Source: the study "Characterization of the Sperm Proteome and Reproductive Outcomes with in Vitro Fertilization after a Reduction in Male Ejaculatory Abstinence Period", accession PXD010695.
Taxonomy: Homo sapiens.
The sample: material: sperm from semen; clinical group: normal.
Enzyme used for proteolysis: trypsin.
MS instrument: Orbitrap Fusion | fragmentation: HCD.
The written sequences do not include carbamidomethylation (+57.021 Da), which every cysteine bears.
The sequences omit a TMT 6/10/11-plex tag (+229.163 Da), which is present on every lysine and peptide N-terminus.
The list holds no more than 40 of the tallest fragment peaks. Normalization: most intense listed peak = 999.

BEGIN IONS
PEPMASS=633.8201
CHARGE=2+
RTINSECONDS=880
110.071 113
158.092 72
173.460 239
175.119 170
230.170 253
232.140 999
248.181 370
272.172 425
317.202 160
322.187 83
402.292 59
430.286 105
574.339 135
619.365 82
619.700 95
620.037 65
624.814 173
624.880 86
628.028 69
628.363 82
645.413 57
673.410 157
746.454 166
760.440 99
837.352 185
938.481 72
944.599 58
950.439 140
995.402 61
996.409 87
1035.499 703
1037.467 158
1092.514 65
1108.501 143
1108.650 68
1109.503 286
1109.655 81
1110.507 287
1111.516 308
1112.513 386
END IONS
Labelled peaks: {"y1": 175.12, "y2": 232.14, "y8": 837.35, "y9": 950.44, "b1": 317.20, "b2": 430.29, "b4": 574.34, "b5": 673.41, "b6": 760.44, "b8": 1035.50, "b9": 1092.51, "y1-17": 158.09, "a2": 402.29, "a5": 645.41, "p-18^2": 624.81, "cleaved tag": 230.17}
Peptide: SIGSVSCDGR - high, 99%
Mods: only the fixed ones; Molecular formula: C47[13C]4H88N15[15N]O19S; Calculated monoisotopic mass: 1265.6237 Da; Bonds covered: 7 of 9; Precursor neutral mass: 1265.626 Da; Residues whose order the peaks leave open: G3-S4, C7-D8